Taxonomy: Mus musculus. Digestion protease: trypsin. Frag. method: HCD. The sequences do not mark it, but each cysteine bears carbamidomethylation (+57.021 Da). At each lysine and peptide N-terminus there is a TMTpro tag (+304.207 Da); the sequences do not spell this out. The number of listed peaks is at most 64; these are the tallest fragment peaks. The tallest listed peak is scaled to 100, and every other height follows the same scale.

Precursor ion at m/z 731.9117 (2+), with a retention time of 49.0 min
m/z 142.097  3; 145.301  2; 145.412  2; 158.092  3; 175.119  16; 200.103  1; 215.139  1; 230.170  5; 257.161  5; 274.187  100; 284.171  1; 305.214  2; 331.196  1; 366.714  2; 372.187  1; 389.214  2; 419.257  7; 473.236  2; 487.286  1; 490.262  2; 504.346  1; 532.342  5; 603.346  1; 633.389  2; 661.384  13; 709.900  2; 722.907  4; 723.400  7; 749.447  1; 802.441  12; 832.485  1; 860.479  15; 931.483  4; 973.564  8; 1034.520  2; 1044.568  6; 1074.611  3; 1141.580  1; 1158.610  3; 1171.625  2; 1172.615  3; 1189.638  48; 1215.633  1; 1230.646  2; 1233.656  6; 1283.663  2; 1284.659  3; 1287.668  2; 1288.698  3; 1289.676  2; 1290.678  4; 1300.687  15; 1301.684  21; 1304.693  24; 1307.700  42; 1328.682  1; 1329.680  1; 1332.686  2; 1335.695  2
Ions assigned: 175.119 -> y1, 274.187 -> y2, 389.214 -> y3, 490.262 -> y4, 603.346 -> y5, 802.441 -> y7, 931.483 -> y8, 1044.568 -> y9, 419.257 -> b1, 532.342 -> b2, 661.384 -> b3, 860.479 -> b5, 973.564 -> b6, 1074.611 -> b7, 1189.638 -> b8, 1288.698 -> b9, 158.092 -> y1-NH3, 257.161 -> y2-NH3, 372.187 -> y3-NH3, 473.236 -> y4-NH3, 1171.625 -> b8-H2O, 1172.615 -> b8-NH3, 504.346 -> a2, 633.389 -> a3, 832.485 -> a5, 722.907 -> parent-H2O++, 723.400 -> parent-NH3++, 200.103 -> int AQ, 215.139 -> int IT, 305.214 -> cleaved tag
ID: NLEAQITDVR
ID confidence: 0.99
Modified residues: only the fixed ones
Chemical formula: C56[13C]7H108N16[15N]2O21
Share of listed intensity explained: 64%
Order taken from the database: A4-Q5